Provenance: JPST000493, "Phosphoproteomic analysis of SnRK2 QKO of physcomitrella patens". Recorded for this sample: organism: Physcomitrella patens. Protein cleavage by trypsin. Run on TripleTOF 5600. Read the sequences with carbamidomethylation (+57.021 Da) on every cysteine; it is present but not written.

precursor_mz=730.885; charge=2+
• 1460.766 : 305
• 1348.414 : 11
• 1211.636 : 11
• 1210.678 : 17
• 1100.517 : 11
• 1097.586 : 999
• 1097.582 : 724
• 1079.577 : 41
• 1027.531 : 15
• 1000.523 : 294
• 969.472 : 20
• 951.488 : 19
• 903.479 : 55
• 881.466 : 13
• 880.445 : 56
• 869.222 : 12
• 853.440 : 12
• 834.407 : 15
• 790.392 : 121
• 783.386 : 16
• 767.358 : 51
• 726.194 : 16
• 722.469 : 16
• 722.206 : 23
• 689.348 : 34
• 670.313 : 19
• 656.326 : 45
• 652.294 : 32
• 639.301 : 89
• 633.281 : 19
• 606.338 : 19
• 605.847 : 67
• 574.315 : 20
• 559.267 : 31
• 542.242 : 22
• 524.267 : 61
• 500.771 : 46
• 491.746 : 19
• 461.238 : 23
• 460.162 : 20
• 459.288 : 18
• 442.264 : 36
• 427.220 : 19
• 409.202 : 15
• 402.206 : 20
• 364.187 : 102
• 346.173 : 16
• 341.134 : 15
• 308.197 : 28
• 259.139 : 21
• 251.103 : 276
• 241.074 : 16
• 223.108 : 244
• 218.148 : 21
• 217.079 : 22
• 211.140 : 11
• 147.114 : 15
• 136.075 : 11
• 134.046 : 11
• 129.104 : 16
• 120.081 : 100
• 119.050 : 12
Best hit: SYLPPLTDDQIAK (prob. 99%)
Explained intensity: 59%
Cleavages seen: 10 of 12
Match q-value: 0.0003
Measured neutral mass: 1459.755 Da
Peptide ends: one end was not made by the enzyme
Residues whose order the peaks leave open: S1-Y2, Q10-I11
Interpreted peaks: 147.114 (y1 +K), 218.148 (y2 +A), 459.288 (y4 +QI), 574.315 (y5 +D), 689.348 (y6 +D), 790.392 (y7 +T), 903.479 (y8 +L), 1000.523 (y9 +P), 500.771 (y9 2+), 1097.582 (y10 +P), 1210.678 (y11 +L), 605.847 (y11 2+), 251.103 (b2 +SY), 364.187 (b3 +L), 461.238 (b4 +P), 129.104 (y1-H2O), 442.264 (y4-NH3), 1079.577 (y10-H2O), 346.173 (b3-H2O), 223.108 (a2), 1460.766 (parent), 308.197 (LPP internal), 427.220 (PLTD internal), 542.242 (PLTDD internal), 639.301 (PPLTDD internal), 136.075 (imm(Y))